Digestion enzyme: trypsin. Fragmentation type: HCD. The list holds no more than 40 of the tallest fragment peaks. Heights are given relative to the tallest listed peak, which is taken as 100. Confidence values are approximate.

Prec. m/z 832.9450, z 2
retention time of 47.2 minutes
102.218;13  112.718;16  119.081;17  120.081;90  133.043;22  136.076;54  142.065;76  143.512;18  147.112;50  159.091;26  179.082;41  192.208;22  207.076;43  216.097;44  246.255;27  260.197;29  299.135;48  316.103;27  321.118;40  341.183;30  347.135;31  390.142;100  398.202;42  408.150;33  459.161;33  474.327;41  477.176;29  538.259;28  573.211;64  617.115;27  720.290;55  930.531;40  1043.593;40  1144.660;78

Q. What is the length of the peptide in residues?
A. The peptide has 14 residues.

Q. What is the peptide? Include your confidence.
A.
* (+43.01)-YNSLTINNDITLLK - fairly confident, 90%

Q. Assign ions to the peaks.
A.
y1 +K 147.112
y2 +L 260.197
y4 +TL 474.327
y8 930.531
y9 +I 1043.593
y10 +T 1144.660
b1 +(+43.01)-Y 207.076
b2 +N 321.118
b3 +S 408.150
b3-H2O 390.142
a1 179.082
Imm-Y 136.076

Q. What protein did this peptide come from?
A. Chymotrypsinogen A (P00766, Bos taurus), residues 94 to 107; number of other genes with the same peptide: 1.

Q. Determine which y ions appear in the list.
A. y1, y2, y4, y8, y9 and y10.

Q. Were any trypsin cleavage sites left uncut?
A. Count: 0.

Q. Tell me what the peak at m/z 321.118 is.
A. The ion at m/z 321.118 is b2, corresponding to the first 2 residues (YN), charge 1+.